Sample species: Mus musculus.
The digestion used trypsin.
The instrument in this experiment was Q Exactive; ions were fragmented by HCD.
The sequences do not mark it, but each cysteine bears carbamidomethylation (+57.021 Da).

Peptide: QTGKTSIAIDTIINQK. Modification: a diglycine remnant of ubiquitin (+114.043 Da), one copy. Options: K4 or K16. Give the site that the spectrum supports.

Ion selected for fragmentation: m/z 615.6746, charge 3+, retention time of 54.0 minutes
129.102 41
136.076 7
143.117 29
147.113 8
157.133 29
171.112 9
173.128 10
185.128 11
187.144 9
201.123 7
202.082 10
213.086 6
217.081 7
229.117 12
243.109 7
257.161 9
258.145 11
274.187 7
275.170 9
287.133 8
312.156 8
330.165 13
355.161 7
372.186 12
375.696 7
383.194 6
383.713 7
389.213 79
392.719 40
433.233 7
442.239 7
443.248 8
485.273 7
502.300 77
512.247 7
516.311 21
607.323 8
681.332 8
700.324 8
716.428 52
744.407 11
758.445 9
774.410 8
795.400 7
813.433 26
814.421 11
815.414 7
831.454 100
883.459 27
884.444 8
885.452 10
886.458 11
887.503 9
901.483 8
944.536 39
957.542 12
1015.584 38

y4 at 502.300, y6 at 716.428 and y7 at 831.454: consistent with K4, not with K16. The modification resides on K4; written in full, QTGK[+114.0429]TSIAIDTIINQK.

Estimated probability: 99%
Ion assignments:
831.45  y7
389.21  y3
502.30  y4
716.43  y6
129.10  y1-H2O
944.54  y8
1015.58  y9
157.13  int. IA-CO
883.46  b8-H2O
813.43  y7-H2O
330.17  int. IDT
372.19  y3-NH3
229.12  int. ID
258.15  y2-NH3
814.42  y7-NH3
185.13  int. IA
173.13  int. SI-CO
275.17  y2
257.16  y2-H2O
700.32  b6-NH3
901.48  b8
287.13  b3
443.25  int. IDTI
312.16  int. IDT-H2O
147.11  y1
884.44  b8-NH3
442.24  b8-H2O++
512.25  b4-NH3
485.27  y4-NH3
217.08  int. DT
201.12  int. SI
243.11  int. NQ
213.09  b2-NH3